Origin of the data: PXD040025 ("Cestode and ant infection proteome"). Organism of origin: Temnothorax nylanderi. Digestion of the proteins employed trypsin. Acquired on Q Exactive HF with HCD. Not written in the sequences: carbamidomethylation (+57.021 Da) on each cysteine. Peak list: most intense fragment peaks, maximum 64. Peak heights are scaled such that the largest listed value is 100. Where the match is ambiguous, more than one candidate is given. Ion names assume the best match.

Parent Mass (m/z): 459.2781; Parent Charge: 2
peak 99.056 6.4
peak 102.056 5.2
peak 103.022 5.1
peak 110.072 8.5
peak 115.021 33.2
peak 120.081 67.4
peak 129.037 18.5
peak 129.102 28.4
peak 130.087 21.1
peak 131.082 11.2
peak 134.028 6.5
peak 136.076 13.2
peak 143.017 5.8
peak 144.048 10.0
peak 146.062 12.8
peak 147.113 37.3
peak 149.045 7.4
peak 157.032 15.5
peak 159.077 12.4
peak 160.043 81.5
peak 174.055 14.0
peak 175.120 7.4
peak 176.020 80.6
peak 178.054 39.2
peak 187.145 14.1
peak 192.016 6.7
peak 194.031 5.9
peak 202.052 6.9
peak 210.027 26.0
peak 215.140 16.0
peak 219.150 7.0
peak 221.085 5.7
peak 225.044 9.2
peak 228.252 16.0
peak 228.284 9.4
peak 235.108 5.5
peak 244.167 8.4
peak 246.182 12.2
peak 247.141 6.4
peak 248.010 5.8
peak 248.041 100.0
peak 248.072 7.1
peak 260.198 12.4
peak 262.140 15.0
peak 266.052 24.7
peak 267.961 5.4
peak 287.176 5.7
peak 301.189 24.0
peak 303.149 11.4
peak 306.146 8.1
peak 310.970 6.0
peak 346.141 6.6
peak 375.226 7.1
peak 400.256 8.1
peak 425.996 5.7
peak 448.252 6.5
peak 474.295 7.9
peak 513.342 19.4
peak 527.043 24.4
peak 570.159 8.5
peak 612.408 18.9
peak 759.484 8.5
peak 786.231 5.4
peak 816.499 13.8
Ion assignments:
147.113  y1
244.167  y2
301.189  y3
400.256  y4
513.342  y5
612.408  y6
759.484  y7
816.499  y8
159.077  b2
306.146  b3
129.102  y1-H2O
130.087  y1-NH3
131.082  a2
120.081  Imm-F
Proposed peptide: TGFVLVGPK
Chance of being right: 0.99
PTMs: none
Bond coverage: 8 of 8
Measured neutral mass: 916.542 Da
Order not fixed by the main ion series: none